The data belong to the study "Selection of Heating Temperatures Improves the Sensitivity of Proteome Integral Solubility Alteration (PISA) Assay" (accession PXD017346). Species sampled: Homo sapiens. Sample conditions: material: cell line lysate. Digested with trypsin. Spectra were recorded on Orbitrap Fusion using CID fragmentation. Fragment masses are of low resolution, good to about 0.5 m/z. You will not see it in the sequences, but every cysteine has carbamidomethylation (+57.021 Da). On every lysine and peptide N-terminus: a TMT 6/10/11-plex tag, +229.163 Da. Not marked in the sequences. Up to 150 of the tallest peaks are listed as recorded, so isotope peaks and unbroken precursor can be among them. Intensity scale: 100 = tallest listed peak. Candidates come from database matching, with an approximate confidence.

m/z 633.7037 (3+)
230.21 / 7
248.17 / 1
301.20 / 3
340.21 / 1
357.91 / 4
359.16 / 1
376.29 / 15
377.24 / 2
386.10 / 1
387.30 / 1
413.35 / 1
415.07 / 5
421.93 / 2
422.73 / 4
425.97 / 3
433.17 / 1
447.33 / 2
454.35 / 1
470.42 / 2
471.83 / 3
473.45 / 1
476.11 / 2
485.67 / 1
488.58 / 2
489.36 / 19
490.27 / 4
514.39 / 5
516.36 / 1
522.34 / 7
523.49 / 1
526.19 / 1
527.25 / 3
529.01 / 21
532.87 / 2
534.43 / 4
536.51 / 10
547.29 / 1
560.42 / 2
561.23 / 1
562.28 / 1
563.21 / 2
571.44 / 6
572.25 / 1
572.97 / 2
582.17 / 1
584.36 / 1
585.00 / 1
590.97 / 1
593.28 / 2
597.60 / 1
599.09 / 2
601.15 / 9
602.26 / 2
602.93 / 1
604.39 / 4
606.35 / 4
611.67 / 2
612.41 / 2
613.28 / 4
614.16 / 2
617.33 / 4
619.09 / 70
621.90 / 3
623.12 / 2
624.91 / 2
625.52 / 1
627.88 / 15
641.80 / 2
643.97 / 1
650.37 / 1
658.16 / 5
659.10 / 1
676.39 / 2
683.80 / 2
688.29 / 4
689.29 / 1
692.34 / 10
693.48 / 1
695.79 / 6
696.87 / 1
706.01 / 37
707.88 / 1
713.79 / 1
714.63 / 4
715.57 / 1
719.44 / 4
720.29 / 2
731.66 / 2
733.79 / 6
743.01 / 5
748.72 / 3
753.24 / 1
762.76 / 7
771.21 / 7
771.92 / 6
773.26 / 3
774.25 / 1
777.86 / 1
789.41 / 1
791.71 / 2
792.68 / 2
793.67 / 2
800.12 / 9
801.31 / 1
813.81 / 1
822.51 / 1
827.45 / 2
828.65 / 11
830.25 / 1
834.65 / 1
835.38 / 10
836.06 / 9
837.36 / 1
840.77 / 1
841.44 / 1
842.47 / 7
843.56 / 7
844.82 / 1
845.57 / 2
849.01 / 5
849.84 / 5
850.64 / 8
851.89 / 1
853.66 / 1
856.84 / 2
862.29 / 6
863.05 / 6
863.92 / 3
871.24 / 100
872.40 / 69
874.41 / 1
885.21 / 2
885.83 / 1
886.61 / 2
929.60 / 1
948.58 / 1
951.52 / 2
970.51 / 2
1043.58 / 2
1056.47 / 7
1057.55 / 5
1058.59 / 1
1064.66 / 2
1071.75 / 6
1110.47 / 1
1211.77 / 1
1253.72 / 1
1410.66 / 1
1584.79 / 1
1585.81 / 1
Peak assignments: 301.20 = b1; 376.29 = y1; 377.24 = y1 M+1; 425.97 = y5^2; 489.36 = y2; 490.27 = y2 M+1; 606.35 = y8^2; 617.33 = b4; 627.88 = precursor-H2O^3; 641.80 = y9^2; 688.29 = b5; 689.29 = b5 M+1; 692.34 = y10^2; 706.01 = b11^2; 743.01 = y11^2; 800.12 = y12^2; 835.38 = b6; 850.64 = y5
Ranking:
  ANTTAFLTPLEIK plus a sodium ion in place of a proton (+21.982 Da), site not determined 90%
From protein: CD2-associated protein (CD2AP, Q9Y5K6); Species: Homo sapiens